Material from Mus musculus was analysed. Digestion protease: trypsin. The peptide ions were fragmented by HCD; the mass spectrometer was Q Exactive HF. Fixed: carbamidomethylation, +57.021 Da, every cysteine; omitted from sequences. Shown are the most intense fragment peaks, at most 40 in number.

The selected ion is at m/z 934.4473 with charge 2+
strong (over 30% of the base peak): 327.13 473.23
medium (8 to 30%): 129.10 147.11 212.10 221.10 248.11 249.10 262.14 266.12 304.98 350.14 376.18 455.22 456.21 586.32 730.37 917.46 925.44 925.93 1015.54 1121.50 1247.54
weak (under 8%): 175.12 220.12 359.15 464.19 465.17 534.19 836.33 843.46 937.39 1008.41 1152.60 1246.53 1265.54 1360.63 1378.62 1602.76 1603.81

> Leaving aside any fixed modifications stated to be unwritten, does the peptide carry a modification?
No.

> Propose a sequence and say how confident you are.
{"QHTDSFHTALGSLPNDK": "near certain, 99%"}

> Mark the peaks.
129.10 y1-H2O | 147.11 y1 | 212.10 internal-PN | 248.11 b2-H2O | 249.10 b2-NH3 | 262.14 y2 | 266.12 b2 | 327.13 internal-PND | 350.14 b3-NH3 | 359.15 y3-NH3 | 376.18 y3 | 455.22 y4-H2O | 456.21 y4-NH3 | 464.19 b4-H2O | 465.17 b4-NH3 | 473.23 y4 | 586.32 y5 | 730.37 y7 | 836.33 b7-NH3 | 843.46 y8 | 925.44 prec-H2O 2+ | 925.93 prec-NH3 2+ | 1008.41 b9-NH3 | 1015.54 y10 | 1121.50 b10-NH3 | 1152.60 y11 | 1602.76 y15

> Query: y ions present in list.
y1, y2, y3, y4, y5, y7, y8, y10, y11 and y15.

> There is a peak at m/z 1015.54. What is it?
The peak at m/z 1015.54 is the ion y10, which here means the last 10 residues (TALGSLPNDK), charge 1+.

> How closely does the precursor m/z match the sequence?
Theory gives m/z 934.4503; the error is then -3.2 ppm.